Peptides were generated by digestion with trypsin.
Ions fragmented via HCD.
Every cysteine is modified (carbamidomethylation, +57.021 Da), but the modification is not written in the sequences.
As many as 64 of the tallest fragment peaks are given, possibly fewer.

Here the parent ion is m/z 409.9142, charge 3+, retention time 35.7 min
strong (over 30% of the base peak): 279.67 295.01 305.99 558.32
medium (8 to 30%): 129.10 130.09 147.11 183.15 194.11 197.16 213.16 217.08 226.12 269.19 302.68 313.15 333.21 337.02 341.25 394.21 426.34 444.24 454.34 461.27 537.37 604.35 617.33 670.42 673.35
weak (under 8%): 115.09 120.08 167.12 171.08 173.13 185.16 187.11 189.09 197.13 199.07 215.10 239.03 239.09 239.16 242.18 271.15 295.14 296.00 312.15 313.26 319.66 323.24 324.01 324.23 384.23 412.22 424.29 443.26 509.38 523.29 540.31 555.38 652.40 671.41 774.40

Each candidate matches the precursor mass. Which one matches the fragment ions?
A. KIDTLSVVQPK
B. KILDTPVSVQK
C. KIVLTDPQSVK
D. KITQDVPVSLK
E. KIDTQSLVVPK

C, that is, KIVLTDPQSVK. Matched fragment ions of the b and y series: 2 for A, 3 for B, 12 for C, 3 for D and 5 for E.

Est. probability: 0.99
What each peak is: 558.32 (y5); 279.67 (y5(2+)); 341.25 (b3); 129.10 (y1-H2O); 454.34 (b4); 333.21 (y3); 226.12 (internal PQ); 147.11 (y1); 537.37 (b5-H2O); 461.27 (y4); 444.24 (y8(2+)); 313.15 (internal PQS); 269.19 (b5-H2O(2+)); 130.09 (y1-NH3); 217.08 (internal TD); 673.35 (y6); 426.34 (a4); 213.16 (internal IV); 185.16 (internal IV-CO); 443.26 (y4-H2O); 323.24 (b3-H2O); 271.15 (y5-NH3(2+)); 199.07 (internal TD-H2O); 412.22 (internal PQSV); 295.14 (internal PQS-H2O); 187.11 (internal SV); 189.09 (internal TD-CO); 313.26 (a3); 774.40 (y7); 324.23 (b3-NH3); 652.40 (b6-H2O); 242.18 (b2); 540.31 (y5-H2O); 555.38 (b5)